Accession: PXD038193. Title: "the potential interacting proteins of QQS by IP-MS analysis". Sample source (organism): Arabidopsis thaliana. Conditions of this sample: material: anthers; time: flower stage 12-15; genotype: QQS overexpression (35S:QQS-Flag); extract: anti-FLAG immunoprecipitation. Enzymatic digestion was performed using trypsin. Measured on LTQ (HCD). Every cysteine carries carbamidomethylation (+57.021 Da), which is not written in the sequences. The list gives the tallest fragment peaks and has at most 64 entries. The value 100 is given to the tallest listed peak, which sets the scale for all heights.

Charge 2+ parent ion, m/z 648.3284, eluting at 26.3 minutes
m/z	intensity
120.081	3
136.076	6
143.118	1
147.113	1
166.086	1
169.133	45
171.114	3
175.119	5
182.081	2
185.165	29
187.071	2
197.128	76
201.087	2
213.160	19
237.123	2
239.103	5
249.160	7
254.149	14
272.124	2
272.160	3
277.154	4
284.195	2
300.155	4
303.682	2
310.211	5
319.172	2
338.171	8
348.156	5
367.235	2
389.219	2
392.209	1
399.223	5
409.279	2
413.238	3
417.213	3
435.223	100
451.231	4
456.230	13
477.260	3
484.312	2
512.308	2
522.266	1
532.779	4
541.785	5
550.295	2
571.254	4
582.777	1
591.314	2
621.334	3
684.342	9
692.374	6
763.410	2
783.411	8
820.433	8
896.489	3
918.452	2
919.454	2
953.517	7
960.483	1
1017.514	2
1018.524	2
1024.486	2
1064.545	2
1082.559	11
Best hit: IGTGM(+15.99)GAAAVFER (probable, 90%)
PTMs: oxidation on M5
Monoisotopic mass: 1294.6340 Da
Mass error: +6.4 ppm
Intensity explained: 12%
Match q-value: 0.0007
Order not fixed by the main ion series: I1-G2, G4-M5, F11-E12
Ions assigned:
- 120.081: imm(F)
- 143.118: a2+
- 171.114: b2+
- 175.119: y1+
- 254.149: b3-H2O+
- 272.160: b3+
- 451.231: y3+
- 550.295: y4+
- 582.777: y12-H2O++
- 621.334: y5+
- 692.374: y6+
- 763.410: y7+
- 820.433: y8+
- 960.483: y10-CH4SO+
- 1024.486: y10+